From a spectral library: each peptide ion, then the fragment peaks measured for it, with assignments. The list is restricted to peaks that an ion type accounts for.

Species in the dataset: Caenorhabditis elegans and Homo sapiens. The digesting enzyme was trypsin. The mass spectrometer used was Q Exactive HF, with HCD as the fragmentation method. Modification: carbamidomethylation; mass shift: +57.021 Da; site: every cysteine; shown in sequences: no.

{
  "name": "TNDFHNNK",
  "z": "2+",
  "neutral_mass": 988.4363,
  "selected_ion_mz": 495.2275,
  "masses": [74.061, 84.081, 87.056, 88.040, 101.108, 110.072, 120.081, 129.103, 130.087, 147.113, 188.103, 198.088, 199.072, 202.083, 216.098, 229.093, 230.077, 244.129, 252.110, 256.632, 261.157, 285.135, 313.115, 314.098, 330.167, 331.125, 358.173, 366.151, 375.199, 387.682, 399.178, 400.161, 436.188, 444.702, 512.257, 514.204, 659.326, 757.333, 774.355, 871.370],
  "heights": [100, 60, 18, 10, 5, 76, 26, 79, 31, 50, 11, 11, 18, 5, 38, 5, 12, 6, 25, 5, 15, 13, 6, 9, 10, 22, 13, 5, 46, 9, 7, 14, 8, 11, 32, 13, 17, 7, 21, 5],
  "assignment": ["a1", "Imm-K-NH3", "Imm-N", "Imm-D", "Imm-K", "Imm-H", "Imm-F", "y1-H2O", "y1-NH3", "y1", "a2", "b2-H2O", "b2-NH3", "int(ND-CO)", "b2", "int(NN)", "int(ND)", "y2-NH3", "int(HN)", "y4^2", "y2", "int(FH)", "b3-H2O", "b3-NH3", "y5^2", "b3", "y3-NH3", "int(HNN)", "y3", "y6^2", "int(FHN)", "int(DFH)", "y7-NH3^2", "y7^2", "y4", "int(NDFH)", "y5", "y6-NH3", "y6", "y7-NH3"]
}
Estimated probability: 0.99